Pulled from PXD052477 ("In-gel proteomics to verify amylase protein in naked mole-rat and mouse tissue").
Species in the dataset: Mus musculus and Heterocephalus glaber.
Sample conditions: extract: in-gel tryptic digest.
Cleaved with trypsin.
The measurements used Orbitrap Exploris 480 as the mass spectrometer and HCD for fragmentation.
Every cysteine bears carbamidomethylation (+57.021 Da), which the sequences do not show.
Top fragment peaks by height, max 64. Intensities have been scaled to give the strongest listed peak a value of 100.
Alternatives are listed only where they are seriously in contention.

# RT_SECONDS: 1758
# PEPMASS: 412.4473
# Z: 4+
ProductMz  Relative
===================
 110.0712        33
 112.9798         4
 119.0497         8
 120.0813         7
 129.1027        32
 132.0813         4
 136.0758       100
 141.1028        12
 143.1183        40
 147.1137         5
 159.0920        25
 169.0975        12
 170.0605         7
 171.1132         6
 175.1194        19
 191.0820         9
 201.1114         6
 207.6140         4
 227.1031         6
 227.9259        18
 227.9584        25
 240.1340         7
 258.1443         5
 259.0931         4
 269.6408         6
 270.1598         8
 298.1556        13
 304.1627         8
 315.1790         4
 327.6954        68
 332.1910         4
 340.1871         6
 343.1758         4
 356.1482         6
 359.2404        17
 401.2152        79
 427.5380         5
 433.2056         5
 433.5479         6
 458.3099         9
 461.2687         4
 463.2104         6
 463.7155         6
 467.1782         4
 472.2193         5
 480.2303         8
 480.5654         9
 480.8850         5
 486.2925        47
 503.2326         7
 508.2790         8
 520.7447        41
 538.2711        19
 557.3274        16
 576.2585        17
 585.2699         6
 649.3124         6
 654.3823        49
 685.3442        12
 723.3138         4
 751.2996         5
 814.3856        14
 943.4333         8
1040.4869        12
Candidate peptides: {"YWKEPEEFHPER": "almost certain, 99%"}
Mods: none
Molecular formula: C77H103N19O22
Monoisotopic mass: 1645.7525 Da
Error: +4.6 ppm
Measured neutral mass: 1645.760 Da
Stretches of unproven order: Y1-W2
Peak annotations:
mz,ion
136.0758,Imm-Y
401.2152,y3
520.7447,y8(2+)
110.0712,Imm-H
159.0920,Imm-W
175.1194,y1
538.2711,y4
576.2585,y9-18(2+)
814.3856,y6
1040.4869,y8
685.3442,y5
943.4333,y7
304.1627,y2
120.0813,Imm-F
240.1340,internal KE-18
356.1482,internal EPE
463.7155,y7-18(2+) isotope
201.1114,y3(2+)
463.2104,y7-18(2+)
585.2699,y9(2+)
269.6408,y4(2+)
227.1031,internal EP
649.3124,y10(2+)
258.1443,internal KE
472.2193,y7(2+)
259.0931,internal EE
343.1758,y5(2+)